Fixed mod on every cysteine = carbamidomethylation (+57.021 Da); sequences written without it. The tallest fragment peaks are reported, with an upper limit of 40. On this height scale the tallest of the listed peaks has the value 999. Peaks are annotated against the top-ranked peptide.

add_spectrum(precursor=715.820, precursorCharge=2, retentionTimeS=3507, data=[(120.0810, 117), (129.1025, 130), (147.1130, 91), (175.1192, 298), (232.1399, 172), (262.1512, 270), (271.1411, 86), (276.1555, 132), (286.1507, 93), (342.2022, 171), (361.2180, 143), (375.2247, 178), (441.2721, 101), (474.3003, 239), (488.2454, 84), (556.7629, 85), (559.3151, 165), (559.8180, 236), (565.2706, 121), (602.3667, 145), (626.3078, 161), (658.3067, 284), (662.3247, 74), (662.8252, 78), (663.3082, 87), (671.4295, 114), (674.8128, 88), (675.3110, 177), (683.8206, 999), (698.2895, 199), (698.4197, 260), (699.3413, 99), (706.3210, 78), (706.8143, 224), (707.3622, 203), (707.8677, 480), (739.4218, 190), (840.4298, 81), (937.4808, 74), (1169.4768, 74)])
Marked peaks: 175.1192 y1, 262.1512 y2, 361.2180 y3, 474.3003 y4, 602.3667 y5, 739.4218 y6, 565.2706 y9²⁺, 658.3067 y11²⁺, 1169.4768 b10, 937.4808 y8-CH4SO, 556.7629 y9-NH3²⁺, 626.3078 y11-CH4SO²⁺, 683.8206 p-CH4SO²⁺, 706.8143 p-H2O²⁺
Likeliest peptide: DGEQDM[Oxidation]HQLVSR (99%)
PTMs: oxidation on M6
Theoretical neutral mass: 1429.6256 Da
Matched intensity: 47%
Stretches of unproven order: G2-E3, Q4-M6

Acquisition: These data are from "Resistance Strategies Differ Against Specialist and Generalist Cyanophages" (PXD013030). The digesting enzyme was trypsin. These are HCD spectra acquired on Q Exactive.